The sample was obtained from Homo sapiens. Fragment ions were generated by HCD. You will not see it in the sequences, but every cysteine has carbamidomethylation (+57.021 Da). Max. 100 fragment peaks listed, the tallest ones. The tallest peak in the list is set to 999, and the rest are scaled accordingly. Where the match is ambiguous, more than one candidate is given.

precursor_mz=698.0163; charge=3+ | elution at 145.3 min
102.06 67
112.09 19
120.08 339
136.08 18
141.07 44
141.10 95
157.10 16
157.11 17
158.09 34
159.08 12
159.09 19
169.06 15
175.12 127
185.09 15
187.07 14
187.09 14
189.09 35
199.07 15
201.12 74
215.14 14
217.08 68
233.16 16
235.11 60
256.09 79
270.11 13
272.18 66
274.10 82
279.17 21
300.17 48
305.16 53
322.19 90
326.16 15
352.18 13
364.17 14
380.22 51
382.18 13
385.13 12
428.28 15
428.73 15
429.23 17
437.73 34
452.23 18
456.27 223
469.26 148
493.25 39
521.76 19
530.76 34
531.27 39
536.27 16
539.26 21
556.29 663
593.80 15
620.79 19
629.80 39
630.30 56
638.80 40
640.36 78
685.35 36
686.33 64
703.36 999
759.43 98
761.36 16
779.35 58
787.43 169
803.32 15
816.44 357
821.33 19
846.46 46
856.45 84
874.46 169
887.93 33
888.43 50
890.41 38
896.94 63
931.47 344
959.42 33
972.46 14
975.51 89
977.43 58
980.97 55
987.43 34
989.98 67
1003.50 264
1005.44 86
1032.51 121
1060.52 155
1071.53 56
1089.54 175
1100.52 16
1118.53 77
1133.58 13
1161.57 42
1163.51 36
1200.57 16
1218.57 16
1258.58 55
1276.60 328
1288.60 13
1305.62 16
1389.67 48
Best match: IWRPSFSEGTDLFSFFR
How sure: 99%
Elemental formula: C100H138N24O26 | Theoretical neutral mass: 2091.0214 Da | Precursor mass error: +2.7 ppm | Cleavages seen: 15 of 16 | Neutral mass: 2091.027 Da | Residues the ladder does not order: P4-S5
Identified fragments: y1 = 175.12, y2 = 322.19, y3 = 469.26, y4 = 556.29, y5 = 703.36, y5^2 = 352.18, y6 = 816.44, y7 = 931.47, y8 = 1032.51, y9 = 1089.54, y10 = 1218.57, y11 = 1305.62, y15^2 = 896.94, y16^2 = 989.98, b2 = 300.17, b3 = 456.27, b5 = 640.36, b6 = 787.43, b7 = 874.46, b7^2 = 437.73, b8 = 1003.50, b9 = 1060.52, b9^2 = 530.76, b10 = 1161.57, b11 = 1276.60, b11^2 = 638.80, b12 = 1389.67, y1-H2O = 157.11, y1-NH3 = 158.09, y2-NH3 = 305.16, y3-NH3 = 452.23, y4-NH3 = 539.26, y5-H2O = 685.35, y5-NH3 = 686.33, y9-H2O = 1071.53, y9-H2O^2 = 536.27, y10-H2O = 1200.57, y11-NH3 = 1288.60, y13-H2O^2 = 761.36, y15-H2O^2 = 887.93, y16-H2O^2 = 980.97, b7-H2O = 856.45, b7-H2O^2 = 428.73, b8-H2O^2 = 493.25, b9-H2O^2 = 521.76, b11-H2O = 1258.58, b11-H2O^2 = 629.80, a2 = 272.18, a3 = 428.28, a6 = 759.43, a7 = 846.46, a8 = 975.51, a10 = 1133.58, internal GT-H2O = 141.07, internal PS-CO = 157.10, internal GT = 159.08, internal EG-H2O = 169.06, internal PS = 185.09, internal EG = 187.07, internal SE-CO = 189.09, internal SE-H2O = 199.07, internal SE = 217.08, internal SF = 235.11, internal SEG-H2O = 256.09, internal SEG = 274.10, internal FSF-H2O = 364.17, internal FSF = 382.18, Imm-E = 102.06, Imm-R-NH3 = 112.09, Imm-F = 120.08, Imm-W = 159.09, b9^2 13C = 531.27, b11-H2O^2 13C = 630.30, y15-H2O^2 13C = 888.43